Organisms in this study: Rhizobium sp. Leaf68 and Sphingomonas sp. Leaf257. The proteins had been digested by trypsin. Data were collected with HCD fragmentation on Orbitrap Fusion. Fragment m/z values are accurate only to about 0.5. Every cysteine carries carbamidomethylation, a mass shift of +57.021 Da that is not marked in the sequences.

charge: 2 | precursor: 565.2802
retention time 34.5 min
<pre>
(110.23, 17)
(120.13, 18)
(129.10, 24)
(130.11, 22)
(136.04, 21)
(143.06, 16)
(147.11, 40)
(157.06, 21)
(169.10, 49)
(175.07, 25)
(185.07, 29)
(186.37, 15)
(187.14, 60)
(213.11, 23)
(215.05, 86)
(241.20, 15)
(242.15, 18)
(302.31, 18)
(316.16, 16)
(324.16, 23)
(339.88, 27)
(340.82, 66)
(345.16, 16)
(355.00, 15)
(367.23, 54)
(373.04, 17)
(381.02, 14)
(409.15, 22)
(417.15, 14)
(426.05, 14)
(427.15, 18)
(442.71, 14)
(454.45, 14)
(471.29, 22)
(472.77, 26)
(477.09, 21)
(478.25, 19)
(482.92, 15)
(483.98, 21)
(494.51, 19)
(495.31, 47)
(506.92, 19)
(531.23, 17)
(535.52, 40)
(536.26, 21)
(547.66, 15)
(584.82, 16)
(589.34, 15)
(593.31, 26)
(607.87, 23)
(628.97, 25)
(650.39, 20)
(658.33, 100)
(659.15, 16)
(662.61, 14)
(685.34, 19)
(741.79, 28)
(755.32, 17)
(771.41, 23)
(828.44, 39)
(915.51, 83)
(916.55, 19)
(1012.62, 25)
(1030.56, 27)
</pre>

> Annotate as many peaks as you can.
147.11 [y1 +K] | 367.23 [y3 +GY] | 495.31 [y4 +Q] | 658.33 [y5 +Y] | 771.41 [y6 +L] | 828.44 [y7 +G] | 915.51 [y8 +S] | 1030.56 [y9 +D] | 215.05 [b2 +VD] | 129.10 [y1-H2O] | 187.14 [a2] | 136.04 [immonium Y] | 659.15 [y5 13C] | 916.55 [y8 13C]

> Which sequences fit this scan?
VDSGLYQGYK - almost certain, 99%

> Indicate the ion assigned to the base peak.
m/z 658.33 is identified as y5, representing the last 5 residues (YQGYK), charge 1+.

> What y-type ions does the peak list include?
y1, y3, y4, y5, y6, y7, y8 and y9.